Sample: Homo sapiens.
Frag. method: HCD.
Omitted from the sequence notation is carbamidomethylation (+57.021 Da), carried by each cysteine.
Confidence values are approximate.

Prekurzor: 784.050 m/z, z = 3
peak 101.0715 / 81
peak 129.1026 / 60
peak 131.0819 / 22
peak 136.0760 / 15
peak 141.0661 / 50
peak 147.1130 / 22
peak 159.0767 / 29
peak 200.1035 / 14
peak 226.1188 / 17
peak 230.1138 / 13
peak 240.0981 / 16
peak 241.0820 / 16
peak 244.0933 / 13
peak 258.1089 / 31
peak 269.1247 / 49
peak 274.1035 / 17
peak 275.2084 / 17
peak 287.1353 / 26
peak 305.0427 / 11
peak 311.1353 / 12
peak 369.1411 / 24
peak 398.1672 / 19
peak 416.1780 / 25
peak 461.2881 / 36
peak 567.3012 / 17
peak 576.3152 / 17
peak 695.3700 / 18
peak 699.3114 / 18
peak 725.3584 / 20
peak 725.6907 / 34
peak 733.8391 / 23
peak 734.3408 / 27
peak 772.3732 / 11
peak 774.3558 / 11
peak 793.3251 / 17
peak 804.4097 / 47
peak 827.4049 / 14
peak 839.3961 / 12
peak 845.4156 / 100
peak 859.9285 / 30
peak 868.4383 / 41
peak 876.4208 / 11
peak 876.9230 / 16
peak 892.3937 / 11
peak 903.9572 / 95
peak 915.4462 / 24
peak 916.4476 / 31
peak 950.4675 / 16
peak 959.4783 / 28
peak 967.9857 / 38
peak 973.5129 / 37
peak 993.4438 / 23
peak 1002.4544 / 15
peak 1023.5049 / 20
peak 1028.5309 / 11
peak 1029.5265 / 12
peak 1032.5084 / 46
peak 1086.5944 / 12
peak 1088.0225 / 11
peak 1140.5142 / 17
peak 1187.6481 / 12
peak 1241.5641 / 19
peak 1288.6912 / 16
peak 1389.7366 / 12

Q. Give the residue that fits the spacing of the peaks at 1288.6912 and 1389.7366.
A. With a residue mass of 101.0477, threonine (T) matches the gap of 101.0454.

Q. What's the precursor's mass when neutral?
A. 2349.128 Da = 3 × (m/z − 1.00728).

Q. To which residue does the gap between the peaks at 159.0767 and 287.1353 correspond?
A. The interval measures 128.0586 and matches glutamine (Q), residue mass 128.0586.

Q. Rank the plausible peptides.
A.
- GTQQ[+0.9840]QAQSMTTTIKPGDDWKK, almost certain, 99%

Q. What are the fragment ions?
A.
147.1130	y1
275.2084	y2
461.2881	y3
576.3152	y4
845.4156	y7
973.5129	y8
1086.5944	y9
1187.6481	y10
1288.6912	y11
1389.7366	y12
695.3700	y12^2
804.4097	y14^2
868.4383	y15^2
903.9572	y16^2
967.9857	y17^2
1032.5084	y18^2
159.0767	b2
287.1353	b3
416.1780	b4
129.1026	y1-18
827.4049	y7-18
859.9285	y15-17^2
959.4783	y17-17^2
1023.5049	y18-18^2
1088.0225	y19-17^2
141.0661	b2-18
269.1247	b3-18
398.1672	b4-18
131.0819	a2
200.1035	internal QA
230.1138	internal TQ
258.1089	internal QQ[+0.9840]
699.3114	internal PGDDWK
101.0715	imm. Q

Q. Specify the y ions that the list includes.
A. y1, y2, y3, y4, y7, y8, y9, y10, y11, y12, y14, y15, y16, y17 and y18.

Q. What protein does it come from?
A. Probable ATP-dependent RNA helicase DDX6 (DDX6, P26196), residues 54 to 74.